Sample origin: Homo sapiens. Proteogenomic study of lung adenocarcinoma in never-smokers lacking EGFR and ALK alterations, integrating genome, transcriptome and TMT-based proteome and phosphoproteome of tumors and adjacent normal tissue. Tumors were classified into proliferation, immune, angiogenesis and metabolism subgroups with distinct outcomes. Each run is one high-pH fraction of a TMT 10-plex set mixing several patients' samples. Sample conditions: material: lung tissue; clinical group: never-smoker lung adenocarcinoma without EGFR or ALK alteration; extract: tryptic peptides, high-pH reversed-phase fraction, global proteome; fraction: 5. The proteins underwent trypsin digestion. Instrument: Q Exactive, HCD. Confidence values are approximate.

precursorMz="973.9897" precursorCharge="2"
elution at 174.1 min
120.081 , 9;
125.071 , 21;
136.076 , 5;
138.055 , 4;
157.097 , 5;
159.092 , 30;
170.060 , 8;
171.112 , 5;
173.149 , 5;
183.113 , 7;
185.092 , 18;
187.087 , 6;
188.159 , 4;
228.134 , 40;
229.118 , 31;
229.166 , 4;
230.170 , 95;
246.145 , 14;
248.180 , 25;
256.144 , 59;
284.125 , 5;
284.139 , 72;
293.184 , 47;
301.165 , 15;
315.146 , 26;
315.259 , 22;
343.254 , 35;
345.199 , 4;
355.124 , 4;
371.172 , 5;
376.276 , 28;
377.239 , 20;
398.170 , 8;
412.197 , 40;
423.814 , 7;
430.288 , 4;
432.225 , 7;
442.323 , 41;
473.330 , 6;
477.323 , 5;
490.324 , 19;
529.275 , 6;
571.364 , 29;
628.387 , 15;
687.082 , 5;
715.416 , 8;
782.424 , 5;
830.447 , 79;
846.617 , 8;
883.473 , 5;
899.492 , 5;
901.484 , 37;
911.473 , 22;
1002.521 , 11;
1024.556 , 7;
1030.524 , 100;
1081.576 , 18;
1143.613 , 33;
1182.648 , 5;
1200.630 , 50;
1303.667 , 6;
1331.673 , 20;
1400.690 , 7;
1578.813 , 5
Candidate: (+229.16)-IVEGSDAEIGMSPWQV
Confidence in the match: 99%
Modified residues: a TMT 6/10/11-plex tag on the N-terminus; Formula: C83[13C]4H136N19[15N]O28S; Monoisotopic mass: 1945.9658 Da; Error: -0.5 ppm; Matched intensity: 72%; Cleavages seen: 14 of 15; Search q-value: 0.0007; Species: Homo sapiens; Measured neutral mass: 1945.965 Da; Stretches of unproven order: Q15-V16
Peaks accounted for: 1030.52 -> b8, 230.17 -> tag ion, 830.45 -> b6, 284.14 -> internal PW, 256.14 -> internal PW-CO, 1200.63 -> b10, 442.32 -> b2, 412.20 -> internal PWQ, 228.13 -> y2-H2O, 901.48 -> b7, 343.25 -> b1, 1143.61 -> b9, 229.12 -> y2-NH3, 159.09 -> imm W, 571.36 -> b3, 315.15 -> internal WQ, 315.26 -> a1, 1331.67 -> b11, 185.09 -> internal SP, 628.39 -> b4, 246.15 -> y2, 715.42 -> b5, 432.23 -> y3, 1400.69 -> b12-H2O, 529.28 -> y4, 883.47 -> b7-H2O, 157.10 -> internal SP-CO, 171.11 -> internal IG, 371.17 -> internal SPW